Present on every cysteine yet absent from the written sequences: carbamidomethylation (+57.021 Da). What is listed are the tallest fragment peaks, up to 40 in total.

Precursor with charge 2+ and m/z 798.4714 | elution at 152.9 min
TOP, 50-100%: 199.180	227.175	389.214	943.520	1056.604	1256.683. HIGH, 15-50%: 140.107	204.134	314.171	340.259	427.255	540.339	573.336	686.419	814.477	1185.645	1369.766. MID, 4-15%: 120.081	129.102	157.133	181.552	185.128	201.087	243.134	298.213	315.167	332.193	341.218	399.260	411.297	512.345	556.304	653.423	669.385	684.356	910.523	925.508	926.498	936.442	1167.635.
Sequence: ILLAELEQLK[Propionyl]GQGK (90%)
Modified residues: propionylation on K10
Chemical formula: C72H126N18O22
Mass error: -0.7 ppm
Backbone bonds with an ion: 11 of 13
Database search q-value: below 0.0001
Source protein: Vimentin (VIM, P08670)
Precursor neutral mass: 1594.928 Da
Fragment annotation:
  129.102 y1-H2O+
  157.133 int(LA-CO)
  185.128 int(LA)
  199.180 a2+
  201.087 int(AE)
  204.134 y2+
  227.175 b2+
  243.134 int(EL)
  298.213 int(LK[Propionyl])
  314.171 int(LAE)
  315.167 y3-NH3+
  332.193 y3+
  340.259 b3+
  389.214 y4+
  411.297 b4+
  427.255 int(LLAE)
  512.345 a5+
  540.339 b5+
  556.304 y5-NH3+
  573.336 y5+
  653.423 b6+
  686.419 y6+
  814.477 y7+
  910.523 b8+
  925.508 y8-H2O+
  926.498 y8-NH3+
  943.520 y8+
  1056.604 y9+
  1167.635 y10-H2O+
  1185.645 y10+
  1256.683 y11+
  1369.766 y12+

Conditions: The study's record names Escherichia coli and Homo sapiens. Sample conditions: strain: A549; material: cells; treatment: 4% formaldehyde fixation; dose: 1 mM labeling reagent; time: 30 min labeling; medium: Ham's F-12K with 10% FBS. Enzyme used for proteolysis: trypsin. How were the spectra acquired? On Orbitrap Eclipse, using HCD.